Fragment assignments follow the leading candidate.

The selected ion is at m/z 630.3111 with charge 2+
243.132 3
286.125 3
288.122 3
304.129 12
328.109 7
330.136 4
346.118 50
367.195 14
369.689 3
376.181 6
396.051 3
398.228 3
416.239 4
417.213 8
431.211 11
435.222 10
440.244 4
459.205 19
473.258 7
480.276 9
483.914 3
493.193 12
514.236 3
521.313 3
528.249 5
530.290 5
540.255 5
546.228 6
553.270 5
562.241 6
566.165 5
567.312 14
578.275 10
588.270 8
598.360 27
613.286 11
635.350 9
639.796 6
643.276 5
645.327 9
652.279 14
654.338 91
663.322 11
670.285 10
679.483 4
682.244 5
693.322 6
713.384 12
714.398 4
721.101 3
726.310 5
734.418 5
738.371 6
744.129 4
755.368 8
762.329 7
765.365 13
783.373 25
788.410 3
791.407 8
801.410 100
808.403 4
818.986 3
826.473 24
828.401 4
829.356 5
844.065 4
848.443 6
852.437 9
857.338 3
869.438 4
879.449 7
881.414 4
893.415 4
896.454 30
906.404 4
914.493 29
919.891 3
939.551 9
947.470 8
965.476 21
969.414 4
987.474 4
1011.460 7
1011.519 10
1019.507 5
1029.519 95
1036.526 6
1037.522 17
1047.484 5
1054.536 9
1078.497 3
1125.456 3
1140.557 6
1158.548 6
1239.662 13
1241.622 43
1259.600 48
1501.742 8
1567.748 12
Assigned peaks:
* 367.195 = y3 +KGY
* 480.276 = y4 +L
* 567.312 = y5 +S
* 654.338 = y6 +S
* 801.410 = y7 +F
* 914.493 = y8 +L
* 1029.519 = y9 +D
* 1158.548 = y10 +E
* 346.118 = b3 +TED
* 459.205 = b4 +L
* 693.322 = b6 +FS
* 893.415 = b8 +SL
* 1011.519 = y9-H2O
* 1140.557 = y10-H2O
* 328.109 = b3-H2O
* 588.270 = b5-H2O
* 762.329 = b7-H2O
* 431.211 = a4
* 1259.600 = prec
* 376.181 = int(DLF)
* 435.222 = int(LFSS)
Interpretation: TEDLFSSLKGY (0.99)
Mods: none
Formula: C57H86N12O20
Calculated mass: 1258.6081 Da
Precursor error: -0.4 ppm
Explained intensity: 47%
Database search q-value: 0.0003
Taxon: Homo sapiens
Precursor neutral mass: 1258.608 Da
Probably co-isolated: EAFHQGLISAW, 2+, precursor 629.81. Ions: b6 670.285, b7 783.373, b8 896.454, b10 1054.536

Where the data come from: Origin (species): Homo sapiens. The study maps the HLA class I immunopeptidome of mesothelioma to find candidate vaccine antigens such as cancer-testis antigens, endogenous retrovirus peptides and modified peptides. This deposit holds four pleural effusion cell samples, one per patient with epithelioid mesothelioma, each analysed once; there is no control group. Sample conditions: material: pleural effusion cells; clinical group: epithelioid malignant pleural mesothelioma; extract: HLA class I peptides (W6/32 immunoprecipitation). The peptides were not produced by a protease digestion step. Mass spectrometer used: Bruker Daltonics timsTOF series.